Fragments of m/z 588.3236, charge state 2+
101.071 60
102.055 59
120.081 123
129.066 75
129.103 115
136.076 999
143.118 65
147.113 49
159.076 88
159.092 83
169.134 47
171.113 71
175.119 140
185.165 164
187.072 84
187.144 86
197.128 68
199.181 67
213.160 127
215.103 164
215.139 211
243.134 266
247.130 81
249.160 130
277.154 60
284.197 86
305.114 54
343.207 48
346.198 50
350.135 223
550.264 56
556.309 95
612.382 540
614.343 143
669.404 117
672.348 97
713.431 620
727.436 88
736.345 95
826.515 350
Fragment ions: {"y(1)+ +R": 175.119, "y(5)+": 612.382, "y(6)+ +T": 713.431, "y(7)+ +I": 826.515, "b(2)+ +DA": 187.072, "b(3)+ +Y": 350.135, "a(2)+": 159.076, "int PV-CO": 169.134, "int IT-CO": 187.144, "int PV": 197.128, "int IT": 215.139, "int YI-CO": 249.160, "int YI": 277.154, "immonium Q": 101.071, "immonium Y": 136.076}
Top candidate: DAYITPVQLR (prob. 99%)
Mass error: -1.7 ppm
Explained intensity: 60%
Cleavages seen: 5 of 9
Residues whose order the peaks leave open: D1-A2, P6-L9

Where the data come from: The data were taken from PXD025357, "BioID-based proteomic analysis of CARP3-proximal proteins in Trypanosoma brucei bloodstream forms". Origin (species): Trypanosoma brucei. The sample: material: cells; time: bloodstream form. The protein sample was treated with trypsin for digestion. Analysis was carried out on Q Exactive. Processing: isotope clusters collapsed and converted to charge 1; other peaks left as measured.